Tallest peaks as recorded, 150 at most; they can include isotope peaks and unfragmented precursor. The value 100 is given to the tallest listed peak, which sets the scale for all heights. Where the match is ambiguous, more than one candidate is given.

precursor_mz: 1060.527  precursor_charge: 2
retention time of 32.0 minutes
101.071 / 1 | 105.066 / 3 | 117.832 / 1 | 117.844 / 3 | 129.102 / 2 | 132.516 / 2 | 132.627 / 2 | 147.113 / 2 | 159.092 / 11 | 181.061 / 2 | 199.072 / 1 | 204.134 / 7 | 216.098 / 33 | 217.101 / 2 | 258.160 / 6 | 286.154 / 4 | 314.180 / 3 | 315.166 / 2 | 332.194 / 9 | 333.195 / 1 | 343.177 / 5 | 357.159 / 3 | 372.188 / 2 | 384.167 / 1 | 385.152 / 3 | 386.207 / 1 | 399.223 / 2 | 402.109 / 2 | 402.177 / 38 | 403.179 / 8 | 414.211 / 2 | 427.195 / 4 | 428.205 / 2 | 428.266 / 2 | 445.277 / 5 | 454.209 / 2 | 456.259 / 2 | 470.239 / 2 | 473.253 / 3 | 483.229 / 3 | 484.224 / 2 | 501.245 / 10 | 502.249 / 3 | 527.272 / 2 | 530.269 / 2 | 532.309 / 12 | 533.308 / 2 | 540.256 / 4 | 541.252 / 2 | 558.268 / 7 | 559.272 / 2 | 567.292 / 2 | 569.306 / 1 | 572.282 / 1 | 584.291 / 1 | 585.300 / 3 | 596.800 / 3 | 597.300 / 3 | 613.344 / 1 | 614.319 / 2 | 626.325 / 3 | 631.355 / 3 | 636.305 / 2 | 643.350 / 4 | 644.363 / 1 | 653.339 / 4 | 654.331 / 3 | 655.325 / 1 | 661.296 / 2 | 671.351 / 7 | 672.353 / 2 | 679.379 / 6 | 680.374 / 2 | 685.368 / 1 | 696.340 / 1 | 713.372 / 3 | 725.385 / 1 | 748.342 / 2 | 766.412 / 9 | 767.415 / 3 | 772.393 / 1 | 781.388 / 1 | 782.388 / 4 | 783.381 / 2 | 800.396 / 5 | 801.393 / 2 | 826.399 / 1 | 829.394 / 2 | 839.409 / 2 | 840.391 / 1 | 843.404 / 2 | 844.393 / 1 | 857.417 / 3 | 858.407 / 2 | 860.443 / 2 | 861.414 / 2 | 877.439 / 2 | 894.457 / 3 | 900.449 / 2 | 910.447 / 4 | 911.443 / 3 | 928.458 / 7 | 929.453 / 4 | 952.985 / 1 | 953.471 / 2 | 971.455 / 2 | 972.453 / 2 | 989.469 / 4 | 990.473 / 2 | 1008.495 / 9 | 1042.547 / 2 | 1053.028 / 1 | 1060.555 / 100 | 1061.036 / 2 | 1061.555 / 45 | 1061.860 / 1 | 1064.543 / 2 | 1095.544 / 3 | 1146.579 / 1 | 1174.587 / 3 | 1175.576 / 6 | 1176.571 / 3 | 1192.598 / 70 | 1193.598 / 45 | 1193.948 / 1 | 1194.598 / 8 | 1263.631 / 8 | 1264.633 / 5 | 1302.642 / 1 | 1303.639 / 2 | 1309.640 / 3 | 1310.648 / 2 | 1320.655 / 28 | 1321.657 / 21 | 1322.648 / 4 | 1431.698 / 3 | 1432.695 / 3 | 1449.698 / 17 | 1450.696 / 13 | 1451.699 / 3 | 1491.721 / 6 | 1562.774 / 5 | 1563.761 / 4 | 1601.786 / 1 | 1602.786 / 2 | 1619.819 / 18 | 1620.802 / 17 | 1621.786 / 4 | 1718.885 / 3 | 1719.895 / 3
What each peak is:
- y1, 147.113
- y2, 204.134
- y3, 332.194
- y4, 445.277
- y5, 532.309
- y6, 679.379
- y7, 766.412
- y10, 1095.544
- y11, 1192.598
- y11(2+), 596.800
- y12, 1263.631
- y13, 1320.655
- y14, 1449.698
- y15, 1562.774
- y17, 1718.885
- y18(2+), 952.985
- b2, 216.098
- b3, 402.177
- b4, 501.245
- b5, 558.268
- b6, 671.351
- b7, 800.396
- b8, 857.417
- b9, 928.458
- y1-H2O, 129.102
- y3-H2O, 314.180
- y3-NH3, 315.166
- y8-NH3, 877.439
- y11-H2O, 1174.587
- y11-NH3, 1175.576
- y13-H2O, 1302.642
- y13-NH3, 1303.639
- y14-H2O, 1431.698
- y16-H2O, 1601.786
- y16-NH3, 1602.786
- b2-NH3, 199.072
- b3-H2O, 384.167
- b3-NH3, 385.152
- b4-NH3, 484.224
- b5-H2O, 540.256
- b6-H2O, 653.339
- b6-NH3, 654.331
- b7-H2O, 782.388
- b8-H2O, 839.409
- b8-NH3, 840.391
- b9-H2O, 910.447
- a4, 473.253
- a5, 530.269
- WV-CO internal, 258.160
- WV internal, 286.154
- WVG internal, 343.177
- VGLE internal, 399.223
- QWV internal, 414.211
- PSNQ internal, 427.195
- WVGL internal, 456.259
- PSNQSF internal, 661.296
- Q immonium, 101.071
- W immonium, 159.092
- b2 iso1, 217.101
- y3 iso1, 333.195
- b3 iso1, 403.179
- b4 iso1, 502.249
- y5 iso1, 533.308
- b5 iso1, 559.272
- y11(2+) iso1, 597.300
- b6 iso1, 672.353
- y7 iso1, 767.415
- b7 iso1, 801.393
- b9-H2O iso1, 911.443
- b9 iso1, 929.453
- y11-NH3 iso1, 1176.571
- y11 iso1, 1193.598
- y11 iso2, 1194.598
- y12 iso1, 1264.633
- y13 iso1, 1321.657
- y14-H2O iso1, 1432.695
- y14 iso1, 1450.696
- y14 iso2, 1451.699
- y17 iso1, 1719.895
Likeliest peptide: SQWVGLEGAPSNQSFSIQGK
Reliability: 0.99
Modifications: none
Calculated mass: 2119.0334 Da
Backbone bonds with an ion: 16 of 19
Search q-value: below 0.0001
Source protein: Putative membrane protein (Celly_3259, F0RF60)
Location: 60-79
Organism: Cellulophaga lytica
Residues the ladder does not order: S1-Q2, S11-Q13

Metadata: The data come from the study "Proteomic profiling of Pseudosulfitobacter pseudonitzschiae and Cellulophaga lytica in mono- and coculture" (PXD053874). Organisms in this study: Cellulophaga lytica and Pseudosulfitobacter pseudonitzschiae. Experimental condition: material: cells from agar colonies; medium: RMAR agar (1.2% agar). Enzyme used for proteolysis: trypsin. The instrument was Orbitrap Exploris 480, and the fragmentation method was HCD.